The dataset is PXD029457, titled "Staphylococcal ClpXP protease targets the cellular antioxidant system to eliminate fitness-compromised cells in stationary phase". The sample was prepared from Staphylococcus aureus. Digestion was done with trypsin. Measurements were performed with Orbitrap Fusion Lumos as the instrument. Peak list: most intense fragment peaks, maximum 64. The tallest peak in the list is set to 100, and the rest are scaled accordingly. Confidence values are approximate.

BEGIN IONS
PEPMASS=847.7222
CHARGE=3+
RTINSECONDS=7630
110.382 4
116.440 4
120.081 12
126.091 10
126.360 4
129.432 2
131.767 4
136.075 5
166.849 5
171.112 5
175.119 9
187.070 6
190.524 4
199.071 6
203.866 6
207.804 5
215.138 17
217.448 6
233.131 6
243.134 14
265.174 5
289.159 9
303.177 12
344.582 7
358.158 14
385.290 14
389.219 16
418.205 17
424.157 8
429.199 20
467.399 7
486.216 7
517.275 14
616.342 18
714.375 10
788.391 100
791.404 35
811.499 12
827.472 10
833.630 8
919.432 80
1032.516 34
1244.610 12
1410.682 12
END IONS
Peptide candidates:
1. LEDAIEADQTFEM[Oxidation]LMGDVVENR: 99%
Modifications: oxidation on M13; Formula: C106H169N27O41S2; Precursor mass error: +1.5 ppm; Stretches of unproven order: L1-E2, I5-M13, G16-D17
Peak annotations:
| m/z | ion |
|---|---|
| 788.391 | y7 |
| 919.432 | y8 |
| 1032.516 | y9 |
| 429.199 | b4 |
| 616.342 | y5 |
| 418.205 | y3 |
| 215.138 | a2 |
| 243.134 | b2 |
| 517.275 | y4 |
| 358.158 | b3 |
| 120.081 | Imm-F |
| 289.159 | y2 |
| 175.119 | y1 |
| 424.157 | internal-FEM[Oxidation] |
| 187.070 | internal-DA |